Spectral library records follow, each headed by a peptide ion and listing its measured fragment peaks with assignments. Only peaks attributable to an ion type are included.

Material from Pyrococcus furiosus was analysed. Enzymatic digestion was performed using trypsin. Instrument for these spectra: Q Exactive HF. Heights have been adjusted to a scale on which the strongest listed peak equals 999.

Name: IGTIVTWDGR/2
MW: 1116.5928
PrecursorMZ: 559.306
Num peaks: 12
171.113 209 b2
175.120 74 y1
187.144 236 int TI-CO
197.130 101 int TI-H2O
215.140 100 int TI
232.141 891 y2
254.150 548 b3-H2O
272.162 422 b3
634.293 730 y5
733.361 999 y6
846.446 118 y7
1004.516 229 y9
Match confidence: confident, 99%

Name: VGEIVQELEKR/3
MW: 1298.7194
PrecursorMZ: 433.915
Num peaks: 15
129.102 581 a2
157.097 263 b2
175.119 790 y1
286.141 185 b3
300.156 532 int GEI
303.215 552 y2
393.210 188 y6-NH3++
401.721 133 y6++
432.256 147 y3
451.256 155 y7++
545.341 454 y4
674.379 679 y5
785.422 178 y6-NH3
802.443 999 y6
901.513 758 y7
Match confidence: confident, 99%

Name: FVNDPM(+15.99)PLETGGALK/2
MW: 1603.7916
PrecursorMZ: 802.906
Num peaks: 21
120.081 946 immonium F
147.113 47 y1
217.099 61 int PM(+15.99)-CO
219.149 999 a2
230.076 55 int ND
245.096 584 int PM(+15.99)
247.144 429 b2
260.198 55 y2
329.145 72 int VND
340.188 53 int PLE
361.186 95 b3
388.252 48 y4
445.276 56 y5
459.187 74 b4-NH3
476.215 94 b4
546.325 242 y6
565.301 218 y11++
675.367 84 y7
885.502 729 y9
1065.598 349 y11-CH4SO
1129.579 121 y11
Match confidence: confident, 99%